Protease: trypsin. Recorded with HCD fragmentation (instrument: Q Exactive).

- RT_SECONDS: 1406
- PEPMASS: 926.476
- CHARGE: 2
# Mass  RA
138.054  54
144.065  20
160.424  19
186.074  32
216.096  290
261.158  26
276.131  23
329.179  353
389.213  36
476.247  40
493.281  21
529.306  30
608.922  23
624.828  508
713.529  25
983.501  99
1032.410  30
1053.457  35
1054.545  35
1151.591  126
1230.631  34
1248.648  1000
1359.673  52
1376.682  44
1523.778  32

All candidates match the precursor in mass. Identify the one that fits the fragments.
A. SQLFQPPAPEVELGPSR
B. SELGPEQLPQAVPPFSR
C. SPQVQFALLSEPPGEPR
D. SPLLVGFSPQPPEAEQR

A, i.e. SQLFQPPAPEVELGPSR. Per candidate, the matched b and y ions number 10 for A, 0 for B, 0 for C and 0 for D.

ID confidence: confident
Fragment ions: b2+ = 216.10, internal-LF = 261.16, internal-FQ = 276.13, b3+ = 329.18, internal-QLF = 389.21, b4+ = 476.25, y5+ = 529.31, y12++ = 624.83, y9+ = 983.50, y10+ = 1054.55, y11+ = 1151.59, y12-H2O+ = 1230.63, y12+ = 1248.65, y13-NH3+ = 1359.67, y14+ = 1523.78